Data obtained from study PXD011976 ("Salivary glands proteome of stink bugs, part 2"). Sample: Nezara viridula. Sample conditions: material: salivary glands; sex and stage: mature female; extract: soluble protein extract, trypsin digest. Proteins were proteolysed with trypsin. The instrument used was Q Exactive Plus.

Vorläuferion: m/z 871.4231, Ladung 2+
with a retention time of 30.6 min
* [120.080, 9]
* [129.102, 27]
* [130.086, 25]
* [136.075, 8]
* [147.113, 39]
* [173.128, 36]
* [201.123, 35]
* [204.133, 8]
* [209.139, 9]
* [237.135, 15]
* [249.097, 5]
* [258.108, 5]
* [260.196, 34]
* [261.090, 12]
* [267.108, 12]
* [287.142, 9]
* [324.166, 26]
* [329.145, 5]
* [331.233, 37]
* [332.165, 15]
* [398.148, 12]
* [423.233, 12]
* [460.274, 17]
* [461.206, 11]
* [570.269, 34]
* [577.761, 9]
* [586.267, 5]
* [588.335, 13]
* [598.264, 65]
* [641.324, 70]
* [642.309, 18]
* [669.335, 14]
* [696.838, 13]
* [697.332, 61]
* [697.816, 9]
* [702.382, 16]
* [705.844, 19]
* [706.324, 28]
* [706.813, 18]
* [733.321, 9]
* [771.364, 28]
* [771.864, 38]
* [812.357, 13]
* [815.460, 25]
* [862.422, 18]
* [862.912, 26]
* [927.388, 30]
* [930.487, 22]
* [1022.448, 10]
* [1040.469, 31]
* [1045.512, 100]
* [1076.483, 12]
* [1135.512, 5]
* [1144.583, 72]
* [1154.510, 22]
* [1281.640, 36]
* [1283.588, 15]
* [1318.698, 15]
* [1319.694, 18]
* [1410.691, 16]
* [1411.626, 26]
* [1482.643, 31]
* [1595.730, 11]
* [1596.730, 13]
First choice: SLMEHVDDLNQEAIK, high, 99%
Chemical formula: C73H120N20O27S
Monoisotopic mass: 1740.8352 Da
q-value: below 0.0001
Species: Nezara viridula
Observed mass: 1740.832 Da
Peak labels:
* [120.080, 9] none
* [129.102, 27] y1-H2O
* [130.086, 25] y1-NH3
* [136.075, 8] none
* [147.113, 39] y1
* [173.128, 36] a2
* [201.123, 35] b2
* [204.133, 8] none
* [209.139, 9] HV-CO internal
* [237.135, 15] HV internal
* [249.097, 5] EH-H2O internal
* [258.108, 5] QE internal
* [260.196, 34] y2
* [261.090, 12] ME internal
* [267.108, 12] EH internal
* [287.142, 9] none
* [324.166, 26] none
* [329.145, 5] QEA internal
* [331.233, 37] y3
* [332.165, 15] b3
* [398.148, 12] MEH internal
* [423.233, 12] none
* [460.274, 17] y4
* [461.206, 11] b4
* [570.269, 34] a5
* [577.761, 9] b10^2
* [586.267, 5] none
* [588.335, 13] y5
* [598.264, 65] b5
* [641.324, 70] y11^2
* [642.309, 18] none
* [669.335, 14] a6
* [696.838, 13] y12-H2O^2
* [697.332, 61] b6
* [697.816, 9] none
* [702.382, 16] y6
* [705.844, 19] y12^2
* [706.324, 28] none
* [706.813, 18] none
* [733.321, 9] b13-NH3^2
* [771.364, 28] y13^2
* [771.864, 38] y13^2 13C
* [812.357, 13] b7
* [815.460, 25] y7
* [862.422, 18] p-H2O^2
* [862.912, 26] p-NH3^2
* [927.388, 30] b8
* [930.487, 22] y8
* [1022.448, 10] b9-H2O
* [1040.469, 31] b9
* [1045.512, 100] y9
* [1076.483, 12] none
* [1135.512, 5] none
* [1144.583, 72] y10
* [1154.510, 22] b10
* [1281.640, 36] y11
* [1283.588, 15] none
* [1318.698, 15] none
* [1319.694, 18] none
* [1410.691, 16] y12
* [1411.626, 26] b12
* [1482.643, 31] b13
* [1595.730, 11] b14
* [1596.730, 13] b14 13C